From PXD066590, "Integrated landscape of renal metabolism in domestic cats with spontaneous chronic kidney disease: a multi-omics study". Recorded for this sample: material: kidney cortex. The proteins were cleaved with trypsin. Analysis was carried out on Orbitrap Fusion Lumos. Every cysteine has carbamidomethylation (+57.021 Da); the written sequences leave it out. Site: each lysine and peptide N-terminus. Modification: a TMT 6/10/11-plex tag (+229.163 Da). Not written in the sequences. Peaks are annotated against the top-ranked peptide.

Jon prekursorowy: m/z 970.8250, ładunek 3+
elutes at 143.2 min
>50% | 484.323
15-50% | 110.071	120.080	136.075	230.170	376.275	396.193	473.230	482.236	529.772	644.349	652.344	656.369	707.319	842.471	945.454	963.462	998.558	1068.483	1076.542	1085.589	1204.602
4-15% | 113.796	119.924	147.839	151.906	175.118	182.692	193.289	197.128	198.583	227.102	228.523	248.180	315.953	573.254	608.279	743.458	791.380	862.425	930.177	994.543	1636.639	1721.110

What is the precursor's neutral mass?
2909.453 Da = 3 × (m/z − 1.00728).

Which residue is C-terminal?
R, arginine.

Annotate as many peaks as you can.
136.075 -> imm Y, 175.118 -> y(1), 197.128 -> internal PV, 230.170 -> intact tag, 484.323 -> y(4), 644.349 -> b(4), 656.369 -> y(6), 791.380 -> b(5), 842.471 -> y(8), 945.454 -> b(7)-H2O, 963.462 -> b(7), 998.558 -> y(10), 1076.542 -> b(8), 1085.589 -> y(11), 1204.602 -> b(9)

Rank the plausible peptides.
LEGDM[+15.9949]ATIQVYEETSGVSVGDPVLR
Confidence: near certain, 99%

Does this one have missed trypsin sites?
Missed cleavages: none.

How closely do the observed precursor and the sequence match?
theoretical_mz=970.8250; error=0.0 ppm.

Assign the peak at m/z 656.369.
m/z 656.369, ion y(6), the last 6 residues (GDPVLR), charge 1+.

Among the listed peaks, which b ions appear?
b4, b5, b7, b8 and b9.